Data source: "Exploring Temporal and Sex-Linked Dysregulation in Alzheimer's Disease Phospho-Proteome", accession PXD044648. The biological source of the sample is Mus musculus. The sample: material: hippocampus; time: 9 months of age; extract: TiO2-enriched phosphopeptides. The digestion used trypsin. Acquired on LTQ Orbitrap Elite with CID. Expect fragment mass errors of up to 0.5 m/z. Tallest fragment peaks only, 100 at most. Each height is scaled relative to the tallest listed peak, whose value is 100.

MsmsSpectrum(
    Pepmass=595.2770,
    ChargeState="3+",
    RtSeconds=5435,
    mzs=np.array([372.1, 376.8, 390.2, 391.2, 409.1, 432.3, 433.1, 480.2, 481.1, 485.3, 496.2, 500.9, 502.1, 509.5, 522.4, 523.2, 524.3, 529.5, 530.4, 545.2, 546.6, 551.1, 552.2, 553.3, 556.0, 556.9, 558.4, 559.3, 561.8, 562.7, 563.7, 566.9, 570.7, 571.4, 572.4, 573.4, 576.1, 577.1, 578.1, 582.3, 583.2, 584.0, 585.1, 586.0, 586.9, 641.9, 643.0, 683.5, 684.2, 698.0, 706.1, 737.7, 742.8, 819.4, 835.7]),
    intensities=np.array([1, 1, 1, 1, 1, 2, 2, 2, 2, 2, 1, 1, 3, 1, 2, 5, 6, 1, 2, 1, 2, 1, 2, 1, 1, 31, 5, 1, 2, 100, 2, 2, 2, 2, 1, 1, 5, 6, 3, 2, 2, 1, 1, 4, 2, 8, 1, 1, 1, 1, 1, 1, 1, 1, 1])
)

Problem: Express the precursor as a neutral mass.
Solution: Using (m/z − 1.00728) × 3, the mass is 1782.809 Da.

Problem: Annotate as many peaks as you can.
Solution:
562.7  prec-H3PO4+++
641.9  y11++
558.4  y10++
571.4  b5-H3PO4+

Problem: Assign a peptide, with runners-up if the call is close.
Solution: QFLIS[+79.9663]PPAS[+79.9663]PPVGWK
Assignment confidence: firm, 99%